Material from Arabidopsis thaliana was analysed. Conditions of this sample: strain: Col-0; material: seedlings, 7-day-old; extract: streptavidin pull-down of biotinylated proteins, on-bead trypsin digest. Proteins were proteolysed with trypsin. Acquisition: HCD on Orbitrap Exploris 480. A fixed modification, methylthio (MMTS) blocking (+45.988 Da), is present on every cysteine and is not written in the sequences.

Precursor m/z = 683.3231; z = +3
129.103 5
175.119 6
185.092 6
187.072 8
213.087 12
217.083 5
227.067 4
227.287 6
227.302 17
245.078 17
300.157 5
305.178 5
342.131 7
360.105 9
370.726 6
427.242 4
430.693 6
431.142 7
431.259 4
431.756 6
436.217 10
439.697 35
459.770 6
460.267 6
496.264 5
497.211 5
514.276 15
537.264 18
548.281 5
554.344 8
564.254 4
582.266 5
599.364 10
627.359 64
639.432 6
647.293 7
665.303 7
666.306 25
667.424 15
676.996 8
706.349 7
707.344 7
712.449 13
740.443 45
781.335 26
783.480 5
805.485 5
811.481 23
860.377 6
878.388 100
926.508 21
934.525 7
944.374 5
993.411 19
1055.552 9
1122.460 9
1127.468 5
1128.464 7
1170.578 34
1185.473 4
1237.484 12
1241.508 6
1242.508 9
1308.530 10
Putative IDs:
* RQAASLLADEDPDETSSSR 99%
Theoretical neutral mass: 2046.9454 Da
Cleavages seen: 13 of 18
Measured neutral mass: 2046.947 Da
Termini: one end was not made by the enzyme
Order not shown by the fragments: R1-A4
Peaks accounted for:
129.103 5 [n/a]
175.119 6 [y1]
185.092 6 [int DP-CO]
187.072 8 [int AD]
213.087 12 [int DP]
217.083 5 [int DE-CO]
227.067 4 [int DE-H2O]
227.287 6 [n/a]
227.302 17 [n/a]
245.078 17 [int DE]
300.157 5 [int LAD]
305.178 5 [b6-H2O++]
342.131 7 [int EDP]
360.105 9 [int DED]
370.726 6 [b7++]
427.242 4 [b4]
430.693 6 [y8-H2O++]
431.142 7 [int ADED]
431.259 4 [n/a]
431.756 6 [n/a]
436.217 10 [y4]
439.697 35 [y8++]
459.770 6 [n/a]
460.267 6 [n/a]
496.264 5 [b5-H2O]
497.211 5 [y9++]
514.276 15 [b5]
537.264 18 [y5]
548.281 5 [n/a]
554.344 8 [n/a]
564.254 4 [n/a]
582.266 5 [n/a]
599.364 10 [a6]
627.359 64 [b6]
639.432 6 [n/a]
647.293 7 [n/a]
665.303 7 [n/a]
666.306 25 [y6]
667.424 15 [n/a]
676.996 8 [n/a]
706.349 7 [n/a]
707.344 7 [n/a]
712.449 13 [a7]
740.443 45 [b7]
781.335 26 [y7]
783.480 5 [n/a]
805.485 5 [n/a]
811.481 23 [b8]
860.377 6 [y8-H2O]
878.388 100 [y8]
926.508 21 [b9]
934.525 7 [n/a]
944.374 5 [n/a]
993.411 19 [y9]
1055.552 9 [b10]
1122.460 9 [y10]
1127.468 5 [n/a]
1128.464 7 [n/a]
1170.578 34 [b11]
1185.473 4 [n/a]
1237.484 12 [y11]
1241.508 6 [n/a]
1242.508 9 [n/a]
1308.530 10 [y12]